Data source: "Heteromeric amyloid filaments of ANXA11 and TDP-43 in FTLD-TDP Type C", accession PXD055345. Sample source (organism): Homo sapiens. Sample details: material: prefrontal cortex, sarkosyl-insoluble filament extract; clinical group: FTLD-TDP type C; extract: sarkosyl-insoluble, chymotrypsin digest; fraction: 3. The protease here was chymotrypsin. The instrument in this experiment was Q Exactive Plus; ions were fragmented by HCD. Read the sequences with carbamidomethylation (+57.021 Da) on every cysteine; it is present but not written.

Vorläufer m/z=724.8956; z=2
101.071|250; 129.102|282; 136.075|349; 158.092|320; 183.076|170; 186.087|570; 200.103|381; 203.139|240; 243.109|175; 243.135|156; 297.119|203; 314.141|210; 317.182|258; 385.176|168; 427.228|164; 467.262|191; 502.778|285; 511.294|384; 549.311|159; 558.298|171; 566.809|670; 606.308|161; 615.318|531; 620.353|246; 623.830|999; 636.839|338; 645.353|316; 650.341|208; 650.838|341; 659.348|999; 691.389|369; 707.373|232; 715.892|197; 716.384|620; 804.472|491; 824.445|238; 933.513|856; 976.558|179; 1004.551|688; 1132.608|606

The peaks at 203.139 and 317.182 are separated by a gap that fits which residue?
The step is 114.043; asparagine (N) has residue mass 114.043 and matches it.

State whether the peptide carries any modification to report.
No.

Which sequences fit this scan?
YTRKAALEAQNAL
Probability: 0.99

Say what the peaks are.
[(101.071, "immonium Q"), (136.075, "immonium Y"), (158.092, "internal NA-CO"), (186.087, "internal NA"), (200.103, "internal AQ"), (203.139, "y(2)"), (243.109, "internal QN"), (243.135, "internal LE"), (317.182, "y(3)"), (427.228, "y(4)-H2O"), (467.262, "b(8)²⁺"), (502.778, "b(9)²⁺"), (549.311, "b(4)"), (558.298, "b(10)-NH3²⁺"), (566.809, "b(10)²⁺"), (615.318, "b(11)-NH3²⁺"), (620.353, "b(5)"), (623.830, "b(11)²⁺"), (650.341, "b(12)-H2O²⁺"), (650.838, "b(12)-NH3²⁺"), (659.348, "b(12)²⁺"), (691.389, "b(6)"), (715.892, "p-H2O²⁺"), (716.384, "p-NH3²⁺"), (804.472, "b(7)"), (933.513, "b(8)"), (976.558, "a(9)"), (1004.551, "b(9)"), (1132.608, "b(10)")]

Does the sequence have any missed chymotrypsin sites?
2 found, after Y1 and L7.

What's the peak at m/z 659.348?
Ion b(12)²⁺ is the peak at m/z 659.348: the first 12 residues (YTRKAALEAQNA), charge 2+.

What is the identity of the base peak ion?
m/z 623.830 is assigned as b(11)²⁺, that is, the first 11 residues (YTRKAALEAQN), charge 2+.